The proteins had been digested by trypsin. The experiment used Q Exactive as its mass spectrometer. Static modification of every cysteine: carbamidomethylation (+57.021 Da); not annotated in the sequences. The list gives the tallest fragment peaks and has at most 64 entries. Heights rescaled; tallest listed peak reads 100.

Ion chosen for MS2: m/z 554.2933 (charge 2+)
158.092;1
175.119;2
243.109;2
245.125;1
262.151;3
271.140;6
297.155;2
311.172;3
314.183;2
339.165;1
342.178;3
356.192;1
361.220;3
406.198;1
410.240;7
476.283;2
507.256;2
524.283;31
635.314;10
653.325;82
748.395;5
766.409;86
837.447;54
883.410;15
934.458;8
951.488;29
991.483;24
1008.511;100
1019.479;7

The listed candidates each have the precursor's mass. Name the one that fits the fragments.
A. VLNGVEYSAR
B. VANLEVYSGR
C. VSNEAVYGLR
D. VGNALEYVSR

Candidate D, VGNALEYVSR. Counting the matched b and y ions gives 2 for A, 2 for B, 2 for C and 11 for D.

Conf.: 99%
What each peak is:
mz,ion
158.092,y1-NH3+
175.119,y1+
243.109,internal GNA
245.125,y2-NH3+
262.151,y2+
271.140,b3+
314.183,a4+
342.178,b4+
356.192,internal GNAL
361.220,y3+
406.198,internal LEY
507.256,y4-NH3+
524.283,y4+
635.314,y5-H2O+
653.325,y5+
748.395,y6-H2O+
766.409,y6+
837.447,y7+
934.458,y8-NH3+
951.488,y8+
991.483,y9-NH3+
1008.511,y9+